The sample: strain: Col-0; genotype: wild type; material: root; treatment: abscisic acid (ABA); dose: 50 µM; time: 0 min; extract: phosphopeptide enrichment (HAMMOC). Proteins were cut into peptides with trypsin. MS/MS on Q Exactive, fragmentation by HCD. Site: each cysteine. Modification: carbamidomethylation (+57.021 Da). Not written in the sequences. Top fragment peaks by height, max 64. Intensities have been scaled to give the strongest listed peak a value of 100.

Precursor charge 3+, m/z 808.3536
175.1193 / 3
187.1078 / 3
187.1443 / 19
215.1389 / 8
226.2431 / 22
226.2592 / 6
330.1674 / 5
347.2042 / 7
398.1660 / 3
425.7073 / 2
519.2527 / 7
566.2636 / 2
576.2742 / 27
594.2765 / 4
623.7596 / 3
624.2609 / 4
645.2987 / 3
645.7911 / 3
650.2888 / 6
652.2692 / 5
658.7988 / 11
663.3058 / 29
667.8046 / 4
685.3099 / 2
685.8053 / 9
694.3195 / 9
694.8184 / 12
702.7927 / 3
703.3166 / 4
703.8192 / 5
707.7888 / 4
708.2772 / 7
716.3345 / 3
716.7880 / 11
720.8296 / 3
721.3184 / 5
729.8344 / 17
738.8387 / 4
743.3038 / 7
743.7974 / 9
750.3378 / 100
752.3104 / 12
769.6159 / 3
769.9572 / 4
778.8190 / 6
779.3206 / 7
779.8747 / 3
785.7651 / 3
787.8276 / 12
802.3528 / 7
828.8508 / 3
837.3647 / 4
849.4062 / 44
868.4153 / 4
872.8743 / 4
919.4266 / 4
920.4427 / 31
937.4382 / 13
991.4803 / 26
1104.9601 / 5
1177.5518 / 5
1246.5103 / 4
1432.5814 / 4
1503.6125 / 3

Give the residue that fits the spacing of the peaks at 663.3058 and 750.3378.
A gap of 87.0320 fits serine (S), residue mass 87.0320.

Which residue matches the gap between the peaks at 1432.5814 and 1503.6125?
gap=71.0311; residue=alanine (A); residue mass=71.0371

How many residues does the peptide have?
24 residues long.

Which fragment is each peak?
175.12 [y1]; 347.20 [y3]; 519.25 [y5]; 576.27 [y6]; 663.31 [y7]; 750.34 [y8]; 849.41 [y9]; 920.44 [y10]; 991.48 [y11]; 1177.55 [y13]; 694.82 [y15++]; 828.85 [y17++]; 1104.96 [y22++]; 215.14 [b2]; 330.17 [b3]; 868.42 [b8]; 1246.51 [b11]; 623.76 [b11++]; 652.27 [b12++]; 1432.58 [b13]; 716.79 [b13++]; 1503.61 [b14]; 752.31 [b14++]; 787.83 [b15++]; 837.36 [b16++]; 645.30 [y7-H2O]; 425.71 [b8-H2O++]; 937.44 [b9-H3PO4]; 667.80 [b13-H3PO4++]; 707.79 [b13-H2O++]; 708.28 [b13-NH3++]; 703.32 [b14-H3PO4++]; 743.30 [b14-H2O++]; 743.80 [b14-NH3++]; 738.84 [b15-H3PO4++]; 778.82 [b15-H2O++]; 779.32 [b15-NH3++]; 187.14 [a2]; 802.35 [parent-H2O+++]; 187.11 [internal VS]; 398.17 [internal PNGE]; 624.26 [b11++ 13C]; 703.82 [b14-H3PO4++ 13C]

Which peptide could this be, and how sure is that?
TLDVNHSTS[Phospho]PNGEAAVSSGGDTAR
Reliability: highly likely, 95%
Competing matches: nothing close

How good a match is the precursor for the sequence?
Calc. m/z 808.3539, error -0.3 ppm.

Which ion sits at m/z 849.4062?
That's y9 at m/z 849.4062, in other words the last 9 residues (VSSGGDTAR), charge 1+.